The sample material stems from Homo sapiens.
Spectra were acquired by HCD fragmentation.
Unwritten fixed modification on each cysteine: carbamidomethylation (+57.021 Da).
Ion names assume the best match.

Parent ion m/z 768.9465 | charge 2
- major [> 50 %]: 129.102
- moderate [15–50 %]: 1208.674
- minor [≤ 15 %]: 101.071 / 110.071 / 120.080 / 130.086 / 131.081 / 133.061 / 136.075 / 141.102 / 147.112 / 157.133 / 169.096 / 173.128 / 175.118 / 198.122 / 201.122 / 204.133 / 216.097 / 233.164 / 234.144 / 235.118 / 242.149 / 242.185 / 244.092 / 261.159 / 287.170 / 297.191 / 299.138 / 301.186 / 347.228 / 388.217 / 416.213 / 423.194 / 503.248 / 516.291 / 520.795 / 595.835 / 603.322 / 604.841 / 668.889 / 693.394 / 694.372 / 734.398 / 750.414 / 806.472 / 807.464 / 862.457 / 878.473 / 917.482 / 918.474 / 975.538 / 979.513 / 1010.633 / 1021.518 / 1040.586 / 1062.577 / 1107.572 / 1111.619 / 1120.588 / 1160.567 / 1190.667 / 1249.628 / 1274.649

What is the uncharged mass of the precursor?
1535.878 Da, the result of (m/z minus 1.00728) times 2.

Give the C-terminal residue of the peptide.
K = lysine.

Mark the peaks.
mz,ion
101.071,imm Q
110.071,imm H
120.080,imm F
129.102,y(1)-H2O
130.086,y(1)-NH3
147.112,y(1)
173.128,a(2)
201.122,b(2)
234.144,y(2)
297.191,int. KPA
347.228,y(3)
516.291,int. PAPHL
520.795,y(9)++
595.835,b(11)++
604.841,y(11)++
668.889,y(12)++
693.394,y(6)
806.472,y(7)
1040.586,y(9)
1111.619,y(10)
1190.667,b(11)
1208.674,y(11)

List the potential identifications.
SLKPAPHLFAQLSK [very high]

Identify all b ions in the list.
b2 and b11.